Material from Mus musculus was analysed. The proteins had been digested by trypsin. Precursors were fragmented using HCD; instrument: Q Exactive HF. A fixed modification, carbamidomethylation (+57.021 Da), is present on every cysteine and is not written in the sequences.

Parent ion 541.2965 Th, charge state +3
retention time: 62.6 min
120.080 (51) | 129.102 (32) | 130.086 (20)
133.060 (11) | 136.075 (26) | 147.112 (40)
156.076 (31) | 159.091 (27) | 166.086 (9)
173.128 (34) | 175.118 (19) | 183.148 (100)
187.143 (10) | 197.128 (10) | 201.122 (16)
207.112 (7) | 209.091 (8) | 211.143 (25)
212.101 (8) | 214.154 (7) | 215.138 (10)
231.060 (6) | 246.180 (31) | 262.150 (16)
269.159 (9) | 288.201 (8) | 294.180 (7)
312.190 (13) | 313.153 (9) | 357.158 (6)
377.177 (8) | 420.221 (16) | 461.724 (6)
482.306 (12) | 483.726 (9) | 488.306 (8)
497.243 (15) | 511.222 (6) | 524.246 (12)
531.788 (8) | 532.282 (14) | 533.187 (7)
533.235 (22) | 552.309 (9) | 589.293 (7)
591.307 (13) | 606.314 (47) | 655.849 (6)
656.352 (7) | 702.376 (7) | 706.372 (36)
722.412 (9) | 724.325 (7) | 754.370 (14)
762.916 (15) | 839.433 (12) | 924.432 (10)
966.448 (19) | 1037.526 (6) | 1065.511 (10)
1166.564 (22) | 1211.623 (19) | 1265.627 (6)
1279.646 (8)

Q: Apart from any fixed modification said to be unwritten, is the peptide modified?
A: No, there is none to report.

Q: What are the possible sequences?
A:
- PITVPERPEDLEVK	secure

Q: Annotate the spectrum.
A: 129.10 -> y1-H2O, 130.09 -> y1-NH3, 147.11 -> y1, 183.15 -> a2, 211.14 -> b2, 246.18 -> y2, 294.18 -> b3-H2O, 312.19 -> b3, 488.31 -> y4, 606.31 -> y10(2+), 655.85 -> y11(2+), 656.35 -> y11(2+) M+1, 706.37 -> y12(2+), 724.33 -> int. PERPED, 762.92 -> y13(2+), 1211.62 -> y10